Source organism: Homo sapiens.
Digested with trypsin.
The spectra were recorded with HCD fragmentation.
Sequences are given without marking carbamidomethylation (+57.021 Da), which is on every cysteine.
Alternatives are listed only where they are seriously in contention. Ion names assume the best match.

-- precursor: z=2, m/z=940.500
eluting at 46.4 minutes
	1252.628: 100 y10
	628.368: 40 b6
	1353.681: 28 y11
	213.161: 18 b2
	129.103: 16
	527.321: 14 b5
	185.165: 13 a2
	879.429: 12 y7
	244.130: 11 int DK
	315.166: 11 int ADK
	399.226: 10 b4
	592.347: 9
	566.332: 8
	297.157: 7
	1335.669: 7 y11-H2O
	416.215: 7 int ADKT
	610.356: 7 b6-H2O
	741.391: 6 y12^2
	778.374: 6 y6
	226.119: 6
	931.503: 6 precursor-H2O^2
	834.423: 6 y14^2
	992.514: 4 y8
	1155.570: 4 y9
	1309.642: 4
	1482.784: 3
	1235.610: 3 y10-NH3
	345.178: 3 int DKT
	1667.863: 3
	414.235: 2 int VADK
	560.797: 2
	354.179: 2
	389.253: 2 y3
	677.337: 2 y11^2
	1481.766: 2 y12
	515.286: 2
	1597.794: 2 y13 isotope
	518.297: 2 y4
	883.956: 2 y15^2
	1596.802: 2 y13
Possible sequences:
- IVADKTPYLTMEEITR: secure
PTMs: none
Molecular formula: C83H138N20O27S
Theoretical neutral mass: 1878.9761 Da
Source protein: Protein THEMIS (THEMIS, Q8N1K5)
Taxon: Homo sapiens